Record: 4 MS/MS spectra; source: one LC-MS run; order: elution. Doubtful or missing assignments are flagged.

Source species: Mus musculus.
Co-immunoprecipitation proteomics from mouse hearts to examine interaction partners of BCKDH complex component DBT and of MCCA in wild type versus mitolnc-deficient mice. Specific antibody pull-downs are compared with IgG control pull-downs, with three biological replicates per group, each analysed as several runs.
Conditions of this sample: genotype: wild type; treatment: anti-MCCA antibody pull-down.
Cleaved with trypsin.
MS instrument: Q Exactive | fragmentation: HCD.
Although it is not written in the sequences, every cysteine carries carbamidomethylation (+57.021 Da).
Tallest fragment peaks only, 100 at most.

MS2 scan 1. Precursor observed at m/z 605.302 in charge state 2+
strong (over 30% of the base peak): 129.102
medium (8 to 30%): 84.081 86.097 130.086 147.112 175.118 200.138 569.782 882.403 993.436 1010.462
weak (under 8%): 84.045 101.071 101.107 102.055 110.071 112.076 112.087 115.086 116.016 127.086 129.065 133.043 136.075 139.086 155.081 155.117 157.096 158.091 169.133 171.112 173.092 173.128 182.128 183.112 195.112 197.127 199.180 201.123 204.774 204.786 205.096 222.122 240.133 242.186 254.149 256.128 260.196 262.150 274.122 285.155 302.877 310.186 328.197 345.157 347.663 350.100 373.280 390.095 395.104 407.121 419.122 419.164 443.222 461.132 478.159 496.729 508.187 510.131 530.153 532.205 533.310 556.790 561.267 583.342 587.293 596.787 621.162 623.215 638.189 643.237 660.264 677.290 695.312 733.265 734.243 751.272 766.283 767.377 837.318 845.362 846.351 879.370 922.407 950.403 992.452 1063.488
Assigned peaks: 147.112 [y1], 260.196 [y2], 373.280 [y3], 533.310 [y4], 767.377 [y6], 882.403 [y7], 1010.462 [y8], 569.782 [y9²⁺], 200.138 [b2], 328.197 [b3], 443.222 [b4], 677.290 [b6], 837.318 [b7], 419.164 [b7²⁺], 950.403 [b8], 1063.488 [b9], 129.102 [y1-H2O], 130.086 [y1-NH3], 242.186 [y2-H2O], 992.452 [y8-H2O], 993.436 [y8-NH3], 496.729 [y8-H2O²⁺], 561.267 [y9-NH3²⁺], 182.128 [b2-H2O], 183.112 [b2-NH3], 310.186 [b3-H2O], 660.264 [b6-NH3], 922.407 [a8], 596.787 [prec-NH3²⁺], 345.157 [internal ACL], 350.100 [internal DM(diox)A], 395.104 [internal M(diox)AC], 407.121 [internal QDM(diox)], 478.159 [internal QDM(diox)A], 508.187 [internal M(diox)ACL], 510.131 [internal DM(diox)AC], 84.045 [Imm-Q-NH3], 84.081 [Imm-K-NH3], 86.097 [Imm-L/I], 101.071 [Imm-Q], 101.107 [Imm-K], 133.043 [Imm-C(cam)]
Best hit: AKQDM(diox)ACLLK
Confidence: 0.85
Other candidates: other (0.15)
Intensity explained: 75%; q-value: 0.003

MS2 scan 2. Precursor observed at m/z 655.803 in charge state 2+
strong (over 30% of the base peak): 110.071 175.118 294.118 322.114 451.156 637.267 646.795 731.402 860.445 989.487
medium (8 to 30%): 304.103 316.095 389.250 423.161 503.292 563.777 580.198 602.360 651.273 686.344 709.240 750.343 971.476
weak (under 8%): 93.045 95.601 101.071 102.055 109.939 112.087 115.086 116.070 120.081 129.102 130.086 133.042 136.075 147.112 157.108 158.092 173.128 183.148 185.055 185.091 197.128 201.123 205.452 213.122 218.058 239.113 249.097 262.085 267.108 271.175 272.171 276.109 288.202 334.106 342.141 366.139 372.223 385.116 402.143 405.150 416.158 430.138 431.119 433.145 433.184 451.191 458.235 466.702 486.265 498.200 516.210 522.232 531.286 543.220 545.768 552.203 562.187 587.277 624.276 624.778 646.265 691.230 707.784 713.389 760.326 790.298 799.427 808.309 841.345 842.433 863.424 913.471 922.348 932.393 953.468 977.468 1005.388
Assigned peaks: 175.118 [y1], 288.202 [y2], 389.250 [y3], 503.292 [y4], 602.360 [y5], 731.402 [y6], 860.445 [y7], 989.487 [y8], 563.777 [y9²⁺], 185.055 [b2], 322.114 [b3], 451.156 [b4], 580.198 [b5], 709.240 [b6], 808.309 [b7], 922.348 [b8], 157.108 [y1-H2O], 158.092 [y1-NH3], 271.175 [y2-NH3], 372.223 [y3-NH3], 486.265 [y4-NH3], 713.389 [y6-H2O], 842.433 [y7-H2O], 971.476 [y8-H2O], 304.103 [b3-H2O], 433.145 [b4-H2O], 562.187 [b5-H2O], 691.230 [b6-H2O], 790.298 [b7-H2O], 1005.388 [b9-H2O], 294.118 [a3], 423.161 [a4], 552.203 [a5], 646.795 [prec-H2O²⁺], 239.113 [internal HE-CO], 249.097 [internal HE-H2O], 267.108 [internal HE], 102.055 [Imm-E], 110.071 [Imm-H], 112.087 [Imm-R-NH3]
Best hit: SN(-nh3)HEEEVNTLR
Confidence: 0.75
Other candidates: other (0.25)

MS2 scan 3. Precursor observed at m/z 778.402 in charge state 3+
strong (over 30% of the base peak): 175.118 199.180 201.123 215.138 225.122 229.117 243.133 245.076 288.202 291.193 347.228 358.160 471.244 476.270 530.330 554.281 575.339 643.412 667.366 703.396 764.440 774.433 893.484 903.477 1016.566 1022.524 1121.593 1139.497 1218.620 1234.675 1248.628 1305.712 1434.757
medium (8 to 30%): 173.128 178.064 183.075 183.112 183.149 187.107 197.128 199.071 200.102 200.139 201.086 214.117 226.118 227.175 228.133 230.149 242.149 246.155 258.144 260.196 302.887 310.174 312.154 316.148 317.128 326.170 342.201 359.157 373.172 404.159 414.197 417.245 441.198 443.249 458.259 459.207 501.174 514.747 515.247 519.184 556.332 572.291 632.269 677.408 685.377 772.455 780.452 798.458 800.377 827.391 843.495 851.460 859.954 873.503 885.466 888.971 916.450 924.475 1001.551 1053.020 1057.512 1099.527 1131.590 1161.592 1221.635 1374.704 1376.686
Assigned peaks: 260.196 [y2], 347.228 [y3], 476.270 [y4], 575.339 [y5], 703.396 [y6], 774.433 [y7], 903.477 [y8], 1016.566 [y9], 1131.590 [y10], 1218.620 [y11], 227.175 [b2], 342.201 [b3], 471.244 [b4], 685.377 [b6], 798.458 [b7], 458.259 [y4-H2O], 885.466 [y8-H2O], 667.366 [b6-H2O], 780.452 [b7-H2O], 199.180 [a2], 443.249 [a4], 316.148 [internal SDL], 358.160 [internal LDE], 459.207 [internal DELT]
Best hit: ILDELTLCRSDLEAQVESLK isolated at M+1
Confidence: 0.85
Other candidates: other (0.15)
Intensity explained: 31%

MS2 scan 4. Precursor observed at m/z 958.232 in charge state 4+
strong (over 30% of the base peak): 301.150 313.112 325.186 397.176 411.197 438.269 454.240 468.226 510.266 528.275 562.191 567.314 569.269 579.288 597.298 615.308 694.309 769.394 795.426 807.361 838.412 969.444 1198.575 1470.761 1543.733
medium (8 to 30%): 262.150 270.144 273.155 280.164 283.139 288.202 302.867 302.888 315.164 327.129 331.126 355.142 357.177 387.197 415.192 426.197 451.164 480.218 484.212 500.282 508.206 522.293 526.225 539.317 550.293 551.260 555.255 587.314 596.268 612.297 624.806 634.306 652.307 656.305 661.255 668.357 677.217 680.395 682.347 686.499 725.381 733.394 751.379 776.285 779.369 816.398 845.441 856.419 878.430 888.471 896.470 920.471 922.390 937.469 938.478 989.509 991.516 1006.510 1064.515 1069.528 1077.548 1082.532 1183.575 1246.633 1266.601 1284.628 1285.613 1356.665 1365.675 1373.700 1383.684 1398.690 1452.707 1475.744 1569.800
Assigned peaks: 816.398 [y7], 1077.548 [y19²⁺], 301.150 [b4], 415.192 [b6], 528.275 [b7], 615.308 [b8], 283.139 [b4-H2O], 397.176 [b6-H2O], 510.266 [b7-H2O], 597.298 [b8-H2O], 273.155 [a4], 387.197 [a6], 500.282 [a7], 587.314 [a8]
Best hit: SGGVGGLSPSCITTVSVN(deam)ESLLTPLNLEIDPNAQCVK isolated at M+2
Confidence: 0.30
Other candidates: SGGVGGLSPSCITTVSVNESLLTPLN(deam)LEIDPNAQCVK isolated at M+2 (0.15); SGGVGGLSPSCITTVSVNESLLTPLNLEIDPNAQCVK isolated at M+3 (0.15); other (0.40)
The extra dalton could be deamidation or an isotope peak.